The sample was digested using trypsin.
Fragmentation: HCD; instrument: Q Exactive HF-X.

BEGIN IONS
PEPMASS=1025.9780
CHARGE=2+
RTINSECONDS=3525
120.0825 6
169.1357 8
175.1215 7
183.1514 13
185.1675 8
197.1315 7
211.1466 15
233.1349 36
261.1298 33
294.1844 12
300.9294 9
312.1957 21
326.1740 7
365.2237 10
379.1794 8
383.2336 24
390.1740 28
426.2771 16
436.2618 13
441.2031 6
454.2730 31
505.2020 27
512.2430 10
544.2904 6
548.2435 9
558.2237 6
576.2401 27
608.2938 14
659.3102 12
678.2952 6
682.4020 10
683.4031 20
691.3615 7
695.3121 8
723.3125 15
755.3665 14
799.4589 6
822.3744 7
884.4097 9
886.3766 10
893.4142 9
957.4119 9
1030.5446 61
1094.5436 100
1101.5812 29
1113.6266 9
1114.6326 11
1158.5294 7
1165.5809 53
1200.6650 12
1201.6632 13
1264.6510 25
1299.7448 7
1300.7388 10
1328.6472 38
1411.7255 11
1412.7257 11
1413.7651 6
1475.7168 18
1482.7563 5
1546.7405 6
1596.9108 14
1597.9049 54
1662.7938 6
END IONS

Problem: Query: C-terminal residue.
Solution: Arginine, written R.

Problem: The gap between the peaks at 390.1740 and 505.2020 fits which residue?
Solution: For a gap of 115.0280, the match is aspartate (D), with residue mass 115.0269.

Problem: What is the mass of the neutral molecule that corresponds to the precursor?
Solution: 2049.941 Da, found by subtracting 1.00728 from the m/z and multiplying the difference by 2.

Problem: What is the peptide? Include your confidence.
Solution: M(+15.99)LEDAFYAPLEFGTAGM(+15.99)R [0.99]

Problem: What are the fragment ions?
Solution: 120.08: F immonium, 175.12: y1, 183.15: int(PL-CO), 197.13: b2-CH4SO, 211.15: int(PL), 233.13: a2, 261.13: b2, 326.17: b3-CH4SO, 379.18: y3, 390.17: b3, 441.20: b4-CH4SO, 505.20: b4, 512.24: b5-CH4SO, 544.29: y6-CH4SO, 548.24: a5, 558.22: b5-H2O, 576.24: b5, 608.29: y6, 659.31: b6-CH4SO, 691.36: y7-CH4SO, 695.31: a6, 723.31: b6, 755.37: y7, 822.37: b7-CH4SO, 884.41: y8, 886.38: b7, 893.41: b8-CH4SO, 957.41: b8, 1030.54: y10-CH4SO, 1094.54: y10, 1101.58: y11-CH4SO, 1165.58: y11, 1264.65: y12-CH4SO, 1328.65: y12, 1411.73: y13-CH4SO, 1412.73: y13-CH4SO isotope, 1475.72: y13, 1482.76: y14-CH4SO

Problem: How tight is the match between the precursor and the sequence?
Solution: theoretical_mz=1025.9661; error=+11.6 ppm.

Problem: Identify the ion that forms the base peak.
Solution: Assignment for m/z 1094.5436: y10, i.e. the last 10 residues (PLEFGTAGMR), charge 1+.

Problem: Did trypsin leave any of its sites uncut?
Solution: There are none.